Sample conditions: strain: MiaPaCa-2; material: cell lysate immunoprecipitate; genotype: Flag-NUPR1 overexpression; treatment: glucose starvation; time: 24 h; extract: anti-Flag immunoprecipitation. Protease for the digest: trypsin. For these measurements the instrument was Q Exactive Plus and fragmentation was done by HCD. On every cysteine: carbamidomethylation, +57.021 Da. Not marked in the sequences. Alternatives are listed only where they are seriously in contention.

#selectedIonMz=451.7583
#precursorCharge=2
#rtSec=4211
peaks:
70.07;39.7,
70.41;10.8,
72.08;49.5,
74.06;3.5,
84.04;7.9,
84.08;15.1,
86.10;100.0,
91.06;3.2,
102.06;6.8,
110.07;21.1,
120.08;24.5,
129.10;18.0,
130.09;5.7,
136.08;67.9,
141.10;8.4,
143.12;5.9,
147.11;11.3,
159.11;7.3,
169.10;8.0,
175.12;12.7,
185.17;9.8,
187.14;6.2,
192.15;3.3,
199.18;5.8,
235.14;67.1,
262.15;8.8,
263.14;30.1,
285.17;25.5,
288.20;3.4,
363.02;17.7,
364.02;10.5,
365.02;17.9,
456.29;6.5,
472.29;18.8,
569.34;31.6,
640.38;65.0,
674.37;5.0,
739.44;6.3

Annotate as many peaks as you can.
ion	m/z
y1	175.12
y2	288.20
y4	472.29
y5	569.34
y5^2	285.17
y6	640.38
y7	739.44
b2	263.14
a2	235.14
int(AP-CO)	141.10
int(AP)	169.10
imm. P	70.07
imm. V	72.08
imm. L/I	86.10
imm. Y	136.08

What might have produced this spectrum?
YVAPPSLR - very high

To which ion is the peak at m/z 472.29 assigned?
Identity of m/z 472.29: y4 - the last 4 residues (PSLR), charge 1+.

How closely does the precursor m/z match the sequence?
The m/z calculates to 451.7584, so the error is -0.1 ppm.

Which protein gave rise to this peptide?
Multifunctional protein CAD (CAD, P27708), residues 2103 to 2110.

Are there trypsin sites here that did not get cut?
It has none.